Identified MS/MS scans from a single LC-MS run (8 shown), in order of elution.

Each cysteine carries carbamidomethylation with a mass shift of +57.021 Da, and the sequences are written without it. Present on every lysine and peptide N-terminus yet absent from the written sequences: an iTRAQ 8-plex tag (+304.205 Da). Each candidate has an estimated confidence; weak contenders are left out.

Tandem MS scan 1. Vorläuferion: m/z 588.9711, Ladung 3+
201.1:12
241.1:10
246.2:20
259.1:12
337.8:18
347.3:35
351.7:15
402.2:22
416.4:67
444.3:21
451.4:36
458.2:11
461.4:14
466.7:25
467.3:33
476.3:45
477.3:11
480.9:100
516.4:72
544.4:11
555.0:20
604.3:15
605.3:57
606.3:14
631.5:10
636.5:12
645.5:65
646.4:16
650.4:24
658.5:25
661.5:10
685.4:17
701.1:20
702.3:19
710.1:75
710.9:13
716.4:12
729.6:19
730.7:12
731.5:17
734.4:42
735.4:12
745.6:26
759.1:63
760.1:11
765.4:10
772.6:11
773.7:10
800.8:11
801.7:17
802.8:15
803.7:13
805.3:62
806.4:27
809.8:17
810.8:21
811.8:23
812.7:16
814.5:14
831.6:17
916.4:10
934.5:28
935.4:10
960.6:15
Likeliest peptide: RQLEEAEEEATR
P(correct): 99%
Modifications: only the fixed ones
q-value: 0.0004
Annotation: 480.9 (b5²⁺); 710.1 (b9²⁺); 516.4 (b6²⁺); 416.4 (b4²⁺); 645.5 (b8²⁺); 805.3 (y7); 605.3 (y5); 476.3 (y4); 734.4 (y6); 347.3 (y3); 934.5 (y8); 806.4 (y7 iso1); 745.6 (b10²⁺); 701.1 (b9-H2O²⁺); 685.4 (b3-NH3); 831.6 (b4); 960.6 (b5); 606.3 (y5 iso1); 461.4 (b1); 814.5 (b4-NH3); 259.1 (y2-NH3); 735.4 (y6 iso1); 477.3 (y4 iso1); 458.2 (y4-H2O); 935.4 (y8 iso1)

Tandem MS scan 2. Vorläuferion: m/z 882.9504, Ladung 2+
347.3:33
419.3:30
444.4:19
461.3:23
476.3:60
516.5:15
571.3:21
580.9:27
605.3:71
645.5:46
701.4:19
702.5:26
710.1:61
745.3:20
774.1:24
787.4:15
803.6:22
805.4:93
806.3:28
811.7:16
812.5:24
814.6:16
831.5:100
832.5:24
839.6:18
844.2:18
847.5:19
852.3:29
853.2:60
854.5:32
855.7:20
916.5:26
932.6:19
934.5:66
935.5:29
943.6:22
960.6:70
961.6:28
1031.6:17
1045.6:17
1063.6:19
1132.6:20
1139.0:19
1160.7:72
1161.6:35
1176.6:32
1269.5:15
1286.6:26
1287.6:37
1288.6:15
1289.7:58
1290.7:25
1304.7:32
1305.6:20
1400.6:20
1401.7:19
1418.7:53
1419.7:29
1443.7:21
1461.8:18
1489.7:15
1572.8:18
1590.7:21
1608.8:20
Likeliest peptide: RQLEEAEEEATR
P(correct): 99%
Modifications: only the fixed ones
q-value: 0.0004
Annotation: 831.5 (b4); 805.4 (y7); 1160.7 (b7); 605.3 (y5); 960.6 (b5); 934.5 (y8); 710.1 (b9²⁺); 476.3 (y4); 1289.7 (b8); 1418.7 (b9); 645.5 (b8²⁺); 1287.6 (y11-NH3); 1161.6 (b7 iso1); 347.3 (y3); 1176.6 (y10); 1304.7 (y11); 935.5 (y8 iso1); 1419.7 (b9 iso1); 961.6 (b5 iso1); 806.3 (y7 iso1); 580.9 (b7²⁺); 702.5 (b3); 1286.6 (y11-H2O); 1290.7 (b8 iso1); 832.5 (b4 iso1); 461.3 (b1); 803.6 (a4); 943.6 (b5-NH3); 571.3 (b2-H2O); 1590.7 (b11); 1132.6 (a7); 1305.6 (y11 iso1); 932.6 (a5); 1063.6 (y9); 1572.8 (b11-H2O); 1461.8 (a10); 1031.6 (b6); 814.6 (b4-NH3); 1288.6 (y11-NH3 iso1); 1489.7 (b10); 516.5 (b6²⁺)

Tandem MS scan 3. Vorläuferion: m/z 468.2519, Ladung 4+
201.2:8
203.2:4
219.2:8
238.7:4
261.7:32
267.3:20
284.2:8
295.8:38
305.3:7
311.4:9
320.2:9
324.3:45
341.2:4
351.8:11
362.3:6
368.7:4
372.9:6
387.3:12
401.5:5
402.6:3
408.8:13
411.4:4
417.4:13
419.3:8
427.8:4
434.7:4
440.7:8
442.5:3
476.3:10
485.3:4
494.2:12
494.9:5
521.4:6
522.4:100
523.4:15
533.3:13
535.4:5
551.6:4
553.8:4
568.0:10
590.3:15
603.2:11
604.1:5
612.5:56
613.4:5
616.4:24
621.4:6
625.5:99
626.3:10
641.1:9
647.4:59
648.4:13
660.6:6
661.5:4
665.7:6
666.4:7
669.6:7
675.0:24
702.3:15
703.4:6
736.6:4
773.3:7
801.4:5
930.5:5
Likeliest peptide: GGGGGGPGEGFDVAK
P(correct): 99%
Modifications: only the fixed ones
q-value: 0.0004
From protein: Developmentally-regulated GTP-binding protein 1 (Drg1, Q5I0F0)
Annotation: 522.4 (y2); 625.5 (b12²⁺); 647.4 (b6); 612.5 (y9²⁺); 324.3 (b6²⁺); 295.8 (b5²⁺); 261.7 (y2²⁺); 675.0 (b13²⁺); 616.4 (b12-H2O²⁺); 267.3 (b4²⁺); 523.4 (y2 iso1); 590.3 (b5); 533.3 (b4); 648.4 (b6 iso1); 494.2 (b10²⁺); 476.3 (b3); 568.0 (b11²⁺); 311.4 (y3²⁺); 641.1 (y10²⁺); 419.3 (b2); 669.6 (y11²⁺); 621.4 (y3); 362.3 (b1); 930.5 (b9); 535.4 (y7²⁺); 801.4 (b8); 368.7 (y4²⁺)

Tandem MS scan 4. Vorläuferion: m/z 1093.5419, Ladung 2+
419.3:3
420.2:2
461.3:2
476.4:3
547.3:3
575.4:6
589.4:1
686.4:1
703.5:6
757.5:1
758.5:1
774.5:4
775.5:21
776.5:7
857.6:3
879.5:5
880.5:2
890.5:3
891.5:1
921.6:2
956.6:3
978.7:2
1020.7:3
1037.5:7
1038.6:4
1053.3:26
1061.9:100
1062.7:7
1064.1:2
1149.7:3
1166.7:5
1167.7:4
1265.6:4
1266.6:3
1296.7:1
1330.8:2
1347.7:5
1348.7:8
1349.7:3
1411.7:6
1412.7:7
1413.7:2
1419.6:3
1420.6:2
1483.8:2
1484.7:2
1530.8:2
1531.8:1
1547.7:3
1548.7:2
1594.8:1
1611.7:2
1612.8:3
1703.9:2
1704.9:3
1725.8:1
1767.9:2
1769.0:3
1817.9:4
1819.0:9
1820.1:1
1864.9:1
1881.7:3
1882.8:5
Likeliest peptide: NGVQAM[Oxidation]VEFDSVQSAQR
P(correct): 99%
Modifications: oxidation on M6
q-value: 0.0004
From protein: Heterogeneous nuclear ribonucleoprotein L (Hnrnpl, F1LQ48)
Annotation: 775.5 (y7); 1412.7 (y12); 776.5 (y7 iso1); 1037.5 (y9); 1411.7 (b10); 703.5 (b4); 575.4 (b3); 1166.7 (y10); 774.5 (b5); 1265.6 (y11); 1038.6 (y9 iso1); 1167.7 (y10 iso1); 1266.6 (y11 iso1); 476.4 (b2); 890.5 (y8); 1149.7 (b8); 1020.7 (b7); 547.3 (a3); 419.3 (b1); 1612.8 (y14 iso1); 1611.7 (y14); 1483.8 (y13); 1413.7 (y12 iso1); 1484.7 (y13 iso1); 921.6 (b6); 461.3 (y4); 891.5 (y8 iso1); 589.4 (y5); 1296.7 (b9)

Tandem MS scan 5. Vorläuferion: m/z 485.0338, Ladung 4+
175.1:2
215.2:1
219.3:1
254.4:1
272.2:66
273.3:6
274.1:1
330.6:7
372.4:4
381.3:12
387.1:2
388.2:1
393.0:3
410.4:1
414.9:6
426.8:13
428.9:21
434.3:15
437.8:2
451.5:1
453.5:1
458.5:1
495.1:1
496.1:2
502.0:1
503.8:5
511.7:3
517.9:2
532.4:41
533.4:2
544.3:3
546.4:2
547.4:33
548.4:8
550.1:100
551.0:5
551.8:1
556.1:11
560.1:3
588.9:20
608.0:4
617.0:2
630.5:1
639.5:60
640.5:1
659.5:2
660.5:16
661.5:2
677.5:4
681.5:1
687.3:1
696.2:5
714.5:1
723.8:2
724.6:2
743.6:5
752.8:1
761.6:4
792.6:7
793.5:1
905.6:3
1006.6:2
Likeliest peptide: ELLTLDEKDPR
P(correct): 99%
Modifications: only the fixed ones
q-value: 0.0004
Annotation: 272.2 (y2); 639.5 (y8²⁺); 532.4 (y6²⁺); 547.4 (b2); 428.9 (b5-H2O²⁺); 588.9 (y7²⁺); 660.5 (b3); 434.3 (b1); 426.8 (y8³⁺); 381.3 (b4²⁺); 548.4 (b2 iso1); 696.2 (y9²⁺); 761.6 (b4); 661.5 (b3 iso1)

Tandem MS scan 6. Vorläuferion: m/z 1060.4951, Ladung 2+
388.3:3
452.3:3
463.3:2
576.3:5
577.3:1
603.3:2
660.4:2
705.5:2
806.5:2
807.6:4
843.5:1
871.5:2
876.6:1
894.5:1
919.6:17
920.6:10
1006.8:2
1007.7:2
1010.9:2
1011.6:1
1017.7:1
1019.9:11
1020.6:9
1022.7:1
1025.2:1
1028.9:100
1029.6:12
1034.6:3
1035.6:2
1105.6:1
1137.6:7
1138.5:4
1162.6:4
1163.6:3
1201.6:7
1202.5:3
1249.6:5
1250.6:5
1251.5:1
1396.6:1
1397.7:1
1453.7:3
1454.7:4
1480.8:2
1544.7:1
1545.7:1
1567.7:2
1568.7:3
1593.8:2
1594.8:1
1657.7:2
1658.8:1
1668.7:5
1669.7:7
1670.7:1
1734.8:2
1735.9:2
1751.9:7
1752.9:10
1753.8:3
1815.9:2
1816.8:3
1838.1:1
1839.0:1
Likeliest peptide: M[Oxidation]TNGFSGADLTEICQR
P(correct): 90%
Modifications: oxidation on M1
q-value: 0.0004
From protein: Transitional endoplasmic reticulum ATPase (Vcp, P46462)
Annotation: 919.6 (y7); 920.6 (y7 iso1); 1201.6 (b9); 1249.6 (y11); 1250.6 (y11 iso1); 1668.7 (y15); 576.3 (y4); 1454.7 (y13 iso1); 1162.6 (y10); 1034.6 (y8); 1453.7 (y13); 1163.6 (y10 iso1); 1202.5 (b9 iso1); 452.3 (b1); 806.5 (y6); 1035.6 (y8 iso1); 1544.7 (b12); 577.3 (y4 iso1); 1545.7 (b12 iso1)

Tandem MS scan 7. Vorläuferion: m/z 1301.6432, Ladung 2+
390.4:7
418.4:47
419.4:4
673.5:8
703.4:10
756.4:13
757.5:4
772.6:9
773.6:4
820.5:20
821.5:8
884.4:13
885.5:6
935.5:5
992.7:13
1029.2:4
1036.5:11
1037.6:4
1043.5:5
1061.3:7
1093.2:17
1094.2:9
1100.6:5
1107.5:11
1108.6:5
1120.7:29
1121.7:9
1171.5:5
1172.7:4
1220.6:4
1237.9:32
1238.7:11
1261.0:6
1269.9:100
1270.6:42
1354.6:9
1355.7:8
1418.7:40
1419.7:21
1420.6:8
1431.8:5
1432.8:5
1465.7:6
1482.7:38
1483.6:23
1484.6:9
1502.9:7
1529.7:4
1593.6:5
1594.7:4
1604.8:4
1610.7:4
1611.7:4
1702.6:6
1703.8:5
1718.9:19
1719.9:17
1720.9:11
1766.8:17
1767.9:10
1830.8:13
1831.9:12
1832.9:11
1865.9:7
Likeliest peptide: IPSAVGYQPTLATDM[Oxidation]GTM[Oxidation]QER
P(correct): 90%
Modifications: oxidation on M15 and oxidation on M18
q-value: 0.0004
Annotation: 418.4 (b1); 1482.7 (y13); 1120.7 (b8); 1483.6 (y13 iso1); 1718.9 (b14); 1719.9 (b14 iso1); 1093.2 (y20²⁺); 884.4 (y7); 1830.8 (y16); 992.7 (b7); 1831.9 (y16 iso1); 1121.7 (b8 iso1); 772.6 (b5); 673.5 (b4); 390.4 (a1); 1502.9 (b12); 1865.9 (b15); 885.5 (y7 iso1); 1465.7 (y13-NH3); 1432.8 (b11 iso1); 1431.8 (b11); 1100.6 (y9); 1171.5 (y10); 1593.6 (y14-NH3); 1611.7 (y14 iso1); 1610.7 (y14); 773.6 (b5 iso1); 1594.7 (y14-NH3 iso1); 419.4 (b1 iso1)

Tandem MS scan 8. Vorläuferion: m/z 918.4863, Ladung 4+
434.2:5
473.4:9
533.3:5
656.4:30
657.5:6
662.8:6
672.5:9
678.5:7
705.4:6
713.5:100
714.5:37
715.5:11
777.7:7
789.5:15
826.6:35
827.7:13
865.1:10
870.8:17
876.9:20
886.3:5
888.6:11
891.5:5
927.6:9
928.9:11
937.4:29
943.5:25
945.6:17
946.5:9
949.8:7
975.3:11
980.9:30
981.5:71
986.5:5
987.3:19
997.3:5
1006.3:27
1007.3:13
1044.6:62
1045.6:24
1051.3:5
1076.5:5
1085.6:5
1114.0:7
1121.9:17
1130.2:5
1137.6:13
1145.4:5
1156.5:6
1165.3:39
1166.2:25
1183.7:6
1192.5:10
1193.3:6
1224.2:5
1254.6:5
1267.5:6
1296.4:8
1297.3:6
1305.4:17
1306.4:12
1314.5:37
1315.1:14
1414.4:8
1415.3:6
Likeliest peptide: EVAGQVGVPLQDLM[Oxidation]VRNDSPCGTTIGPILASR
P(correct): 99%
Modifications: oxidation on M14
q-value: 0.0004
From protein: Aspartyl aminopeptidase (Dnpep, A6JW17)
Annotation: 713.5 (y7); 1044.6 (b8); 1165.3 (b19²⁺); 714.5 (y7 iso1); 1314.5 (y24²⁺); 826.6 (y8); 656.4 (y6); 1045.6 (b8 iso1); 945.6 (b7); 1305.4 (y24-H2O²⁺); 1121.9 (b18²⁺); 789.5 (b5); 827.7 (y8 iso1); 928.9 (y26³⁺); 888.6 (b6); 946.5 (b7 iso1); 473.4 (b7²⁺); 927.6 (y9); 1414.4 (b24-H2O²⁺); 657.5 (y6 iso1); 533.3 (b2); 1145.4 (y21²⁺); 1085.6 (y11); 434.2 (b1)

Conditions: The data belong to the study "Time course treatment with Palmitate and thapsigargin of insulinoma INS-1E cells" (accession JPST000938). The sample comes from Rattus rattus. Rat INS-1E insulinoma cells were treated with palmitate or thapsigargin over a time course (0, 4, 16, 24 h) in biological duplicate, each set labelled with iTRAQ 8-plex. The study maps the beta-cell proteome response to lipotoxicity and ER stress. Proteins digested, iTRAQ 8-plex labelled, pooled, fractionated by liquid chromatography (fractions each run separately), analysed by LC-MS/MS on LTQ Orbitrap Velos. The sample: material: INS-1E insulinoma cells; strain: INS-1E. Peptides were produced with trypsin as the protease. Data were collected with CID fragmentation on LTQ Orbitrap Velos. Fragment tolerance: 0.5 m/z.